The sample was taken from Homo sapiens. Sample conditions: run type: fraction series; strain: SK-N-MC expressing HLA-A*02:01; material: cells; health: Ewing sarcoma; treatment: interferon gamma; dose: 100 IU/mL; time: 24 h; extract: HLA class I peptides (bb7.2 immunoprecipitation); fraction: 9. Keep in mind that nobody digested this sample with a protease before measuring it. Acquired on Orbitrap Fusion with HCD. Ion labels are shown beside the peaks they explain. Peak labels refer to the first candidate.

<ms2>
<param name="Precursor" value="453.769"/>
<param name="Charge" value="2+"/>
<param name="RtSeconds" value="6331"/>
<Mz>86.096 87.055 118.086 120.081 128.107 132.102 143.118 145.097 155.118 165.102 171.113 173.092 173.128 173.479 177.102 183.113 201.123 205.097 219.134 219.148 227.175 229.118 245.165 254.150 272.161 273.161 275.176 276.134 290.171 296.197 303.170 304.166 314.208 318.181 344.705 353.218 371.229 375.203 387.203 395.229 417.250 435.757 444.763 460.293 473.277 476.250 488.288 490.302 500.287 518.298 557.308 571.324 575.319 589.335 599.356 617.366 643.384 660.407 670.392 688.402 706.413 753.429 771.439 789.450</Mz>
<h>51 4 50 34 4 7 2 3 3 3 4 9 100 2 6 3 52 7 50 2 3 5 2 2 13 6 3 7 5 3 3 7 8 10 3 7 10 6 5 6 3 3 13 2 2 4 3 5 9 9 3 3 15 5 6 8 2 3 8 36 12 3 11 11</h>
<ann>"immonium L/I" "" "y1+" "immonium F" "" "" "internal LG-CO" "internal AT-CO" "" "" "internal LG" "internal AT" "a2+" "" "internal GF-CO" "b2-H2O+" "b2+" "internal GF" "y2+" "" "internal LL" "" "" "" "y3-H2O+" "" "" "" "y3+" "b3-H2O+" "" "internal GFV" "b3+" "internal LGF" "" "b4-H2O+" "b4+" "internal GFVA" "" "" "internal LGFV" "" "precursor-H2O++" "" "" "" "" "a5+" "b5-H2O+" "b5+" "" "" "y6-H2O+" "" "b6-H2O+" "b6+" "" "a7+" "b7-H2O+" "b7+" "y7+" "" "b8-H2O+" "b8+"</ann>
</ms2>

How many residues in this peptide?
Residue count: 9.

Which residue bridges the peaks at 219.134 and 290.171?
Observed 71.037, residue mass 71.037, matched to alanine (A).

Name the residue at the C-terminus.
The residue is valine (V).

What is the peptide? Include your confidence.
1. SLLGFVATV, probability 99%

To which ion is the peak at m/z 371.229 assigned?
m/z 371.229 is assigned as b4+, that is, the first 4 residues (SLLG), charge 1+.

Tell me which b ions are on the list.
b2, b3, b4, b5, b6, b7 and b8.

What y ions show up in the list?
y1, y2, y3 and y7.

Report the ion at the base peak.
m/z 173.128 is identified as a2+, representing the first 2 residues (SL), charge 1+, minus CO.